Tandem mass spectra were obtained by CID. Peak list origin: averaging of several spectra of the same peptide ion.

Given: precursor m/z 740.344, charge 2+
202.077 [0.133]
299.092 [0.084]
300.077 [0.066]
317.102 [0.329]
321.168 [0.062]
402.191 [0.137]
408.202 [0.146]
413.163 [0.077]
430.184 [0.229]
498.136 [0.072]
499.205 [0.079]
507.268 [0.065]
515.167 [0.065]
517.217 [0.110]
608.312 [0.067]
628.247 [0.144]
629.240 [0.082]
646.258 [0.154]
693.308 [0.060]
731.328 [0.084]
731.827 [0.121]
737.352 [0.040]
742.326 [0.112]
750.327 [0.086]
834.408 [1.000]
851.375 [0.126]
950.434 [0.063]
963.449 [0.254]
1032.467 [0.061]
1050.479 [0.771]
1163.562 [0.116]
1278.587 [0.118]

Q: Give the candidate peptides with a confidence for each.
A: NSDISEPETVSSSK 0.99

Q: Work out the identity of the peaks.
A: 834.408 = y8+, 1050.479 = y10+, 317.102 = b3+, 963.449 = y9+, 430.184 = b4+, 646.258 = b6+, 408.202 = y4+, 628.247 = b6-H2O+, 402.191 = a4+, 202.077 = b2+, 731.827 = precursor-NH3++, 1278.587 = y12+, 1163.562 = y11+, 517.217 = b5+, 731.328 = precursor-H2O++, 299.092 = b3-H2O+, 629.240 = b6-NH3+, 499.205 = b5-H2O+, 413.163 = b4-NH3+, 608.312 = y6+, 300.077 = b3-NH3+, 507.268 = y5+, 321.168 = y3+, 1032.467 = y10-H2O+, 737.352 = y7+

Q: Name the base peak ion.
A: The identity of the m/z 834.408 peak is y8+: the last 8 residues (PETVSSSK), charge 1+.

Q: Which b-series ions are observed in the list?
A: b2, b3, b4, b5 and b6.